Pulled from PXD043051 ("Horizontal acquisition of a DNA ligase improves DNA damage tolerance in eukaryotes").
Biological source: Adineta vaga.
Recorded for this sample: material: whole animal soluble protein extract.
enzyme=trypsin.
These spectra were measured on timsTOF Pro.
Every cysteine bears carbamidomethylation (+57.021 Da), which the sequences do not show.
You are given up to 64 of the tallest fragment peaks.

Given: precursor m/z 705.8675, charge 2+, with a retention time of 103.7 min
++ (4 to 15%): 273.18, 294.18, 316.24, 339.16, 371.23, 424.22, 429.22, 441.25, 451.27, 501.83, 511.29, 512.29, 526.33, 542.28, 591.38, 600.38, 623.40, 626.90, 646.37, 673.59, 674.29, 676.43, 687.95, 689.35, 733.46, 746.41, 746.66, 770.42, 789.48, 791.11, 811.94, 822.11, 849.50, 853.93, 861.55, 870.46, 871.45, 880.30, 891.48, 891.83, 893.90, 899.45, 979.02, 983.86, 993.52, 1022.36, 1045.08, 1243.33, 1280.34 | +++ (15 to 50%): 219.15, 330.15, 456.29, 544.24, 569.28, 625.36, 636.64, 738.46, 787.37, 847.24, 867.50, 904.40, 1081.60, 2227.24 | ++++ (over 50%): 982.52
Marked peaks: [(294.18, "y2"), (330.15, "b3"), (424.22, "y3-NH3"), (429.22, "b4"), (441.25, "y3"), (512.29, "y4"), (544.24, "b5"), (625.36, "y5"), (738.46, "y6"), (849.50, "y7-H2O"), (867.50, "y7"), (871.45, "a8"), (899.45, "b8"), (982.52, "y8"), (1081.60, "y9")]
Peptide call: [-17.0265]-QAFVDELLAFFK
ID confidence: very strong, 99%
Modified residues: cyclisation to pyroglutamate on the N-terminus
Precursor mass error: -1.9 ppm
Explained intensity: 38%
Bond coverage: 8 of 11
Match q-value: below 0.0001
Precursor neutral mass: 1409.720 Da
Order taken from the database: Q1-F3, F11-K12